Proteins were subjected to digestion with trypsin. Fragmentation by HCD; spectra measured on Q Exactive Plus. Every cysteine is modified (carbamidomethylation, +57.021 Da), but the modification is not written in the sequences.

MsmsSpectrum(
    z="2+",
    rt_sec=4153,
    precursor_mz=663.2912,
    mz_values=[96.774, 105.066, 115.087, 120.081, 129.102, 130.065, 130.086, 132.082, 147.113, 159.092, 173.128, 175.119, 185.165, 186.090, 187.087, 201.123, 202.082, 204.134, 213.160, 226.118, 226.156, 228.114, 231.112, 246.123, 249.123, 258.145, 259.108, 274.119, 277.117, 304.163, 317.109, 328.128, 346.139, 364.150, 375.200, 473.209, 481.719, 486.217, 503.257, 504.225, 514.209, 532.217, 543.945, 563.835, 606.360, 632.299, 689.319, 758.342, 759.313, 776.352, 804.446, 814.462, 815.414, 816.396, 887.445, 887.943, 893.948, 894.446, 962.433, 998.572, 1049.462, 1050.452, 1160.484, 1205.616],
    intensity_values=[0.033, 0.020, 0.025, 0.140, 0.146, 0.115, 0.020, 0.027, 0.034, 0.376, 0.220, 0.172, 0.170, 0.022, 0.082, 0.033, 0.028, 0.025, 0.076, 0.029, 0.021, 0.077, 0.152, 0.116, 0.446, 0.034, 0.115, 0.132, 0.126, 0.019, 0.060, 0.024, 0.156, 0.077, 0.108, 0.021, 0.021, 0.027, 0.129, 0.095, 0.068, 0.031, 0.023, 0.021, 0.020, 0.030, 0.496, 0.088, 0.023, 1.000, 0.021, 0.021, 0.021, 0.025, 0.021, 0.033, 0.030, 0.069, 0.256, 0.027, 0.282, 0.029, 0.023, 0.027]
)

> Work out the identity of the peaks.
- y1 +R, 175.119
- y2 +E, 304.163
- y3 +A, 375.200
- y4 +Q, 503.257
- y5 +E, 632.299
- y6 +G, 689.319
- y7 +S, 776.352
- y8 +W, 962.433
- y8(2+), 481.719
- y9 +S, 1049.462
- b2 +EF, 277.117
- b3 +S, 364.150
- y7-18, 758.342
- y8-17(2+), 473.209
- b2-18, 259.108
- b3-18, 346.139
- b4-18, 532.217
- a2, 249.123
- internal SW-28, 246.123
- internal SW, 274.119
- imm(F), 120.081
- imm(W), 159.092

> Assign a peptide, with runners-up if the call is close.
EFSWSGEQAER, 99%